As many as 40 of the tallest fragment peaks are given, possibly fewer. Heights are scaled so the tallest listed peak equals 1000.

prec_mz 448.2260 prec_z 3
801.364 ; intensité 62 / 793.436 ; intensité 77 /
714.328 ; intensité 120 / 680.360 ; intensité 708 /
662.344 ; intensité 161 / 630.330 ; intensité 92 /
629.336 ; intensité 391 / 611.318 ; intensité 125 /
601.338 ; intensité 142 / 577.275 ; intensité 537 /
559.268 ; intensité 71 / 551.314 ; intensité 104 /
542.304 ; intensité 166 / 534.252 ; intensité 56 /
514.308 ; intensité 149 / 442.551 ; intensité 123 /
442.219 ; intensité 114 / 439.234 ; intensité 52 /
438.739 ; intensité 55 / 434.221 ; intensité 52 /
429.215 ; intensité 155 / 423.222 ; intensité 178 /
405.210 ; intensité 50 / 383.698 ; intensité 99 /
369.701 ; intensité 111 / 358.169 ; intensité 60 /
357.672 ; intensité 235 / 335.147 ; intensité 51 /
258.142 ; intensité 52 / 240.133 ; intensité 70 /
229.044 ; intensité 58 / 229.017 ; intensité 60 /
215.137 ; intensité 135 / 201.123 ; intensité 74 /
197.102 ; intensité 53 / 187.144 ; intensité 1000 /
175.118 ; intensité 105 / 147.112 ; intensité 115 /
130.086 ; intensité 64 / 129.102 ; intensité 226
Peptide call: RNTGLSHELC[Carbamidomethyl]R
Confidence in the match: 0.99
Next best: none found
Monoisotopic mass: 1341.6572 Da | Mass error: -0.7 ppm | Source protein: NCK-interacting protein with SH3 domain (NCKIPSD, Q9NZQ3) | Precursor neutral mass: 1341.656 Da | Order taken from the database: R1-G4, E8-L9
Fragment assignments: 175.118 (y1); 335.147 (y2); 577.275 (y4); 714.328 (y5); 357.672 (y5^2); 801.364 (y6); 429.215 (b4); 542.304 (b5); 629.336 (b6); 383.698 (b7^2); 559.268 (y4-18); 611.318 (b6-18); 514.308 (a5); 601.338 (a6); 442.219 (p-18^3); 442.551 (p-17^3); 240.133 (GLS-18 internal); 258.142 (GLS internal)
Likely interfering peptide: TIEKFEK, 2+, precursor 447.75. Ions: 147.112 (y1); 215.137 (b2); 423.222 (y3); 551.314 (y4); 680.360 (y5); 793.436 (y6)

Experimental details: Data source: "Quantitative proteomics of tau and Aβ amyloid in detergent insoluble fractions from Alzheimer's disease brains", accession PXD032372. The origin of the sample is Homo sapiens. Experimental condition: material: frontal cortex; clinical group: Alzheimer's disease. Enzyme: trypsin. Instrument: Orbitrap Eclipse (fragmentation by HCD).